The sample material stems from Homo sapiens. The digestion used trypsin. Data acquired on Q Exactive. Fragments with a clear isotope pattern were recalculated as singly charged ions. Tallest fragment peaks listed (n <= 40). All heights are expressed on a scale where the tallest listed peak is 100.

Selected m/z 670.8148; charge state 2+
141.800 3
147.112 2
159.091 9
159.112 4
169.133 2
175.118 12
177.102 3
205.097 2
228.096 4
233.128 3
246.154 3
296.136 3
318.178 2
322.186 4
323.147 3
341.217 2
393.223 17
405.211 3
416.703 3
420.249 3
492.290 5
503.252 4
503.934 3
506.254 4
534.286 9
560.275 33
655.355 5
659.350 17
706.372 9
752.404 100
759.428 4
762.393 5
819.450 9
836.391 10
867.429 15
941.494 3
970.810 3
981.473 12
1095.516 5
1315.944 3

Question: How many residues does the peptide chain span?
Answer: A total of 12 residues.

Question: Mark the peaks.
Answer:
175.118: y1
322.186: y2
393.223: y3
492.290: y4
655.355: y5
752.404: y6
867.429: y7
981.473: y8
1095.516: y9
228.096: b3-H2O
318.178: int VAF

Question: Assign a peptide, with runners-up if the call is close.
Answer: GSTNNDPYVAFR [near certain, 99%]

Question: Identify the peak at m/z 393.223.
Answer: m/z 393.223 is due to y3, that is, the last 3 residues (AFR), charge 1+.

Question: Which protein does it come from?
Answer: Enhancer of polycomb homolog 2 (EPC2, Q52LR7), residues 201 to 212.

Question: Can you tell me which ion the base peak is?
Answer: The peak at m/z 752.404 belongs to y6, i.e. the last 6 residues (PYVAFR), charge 1+.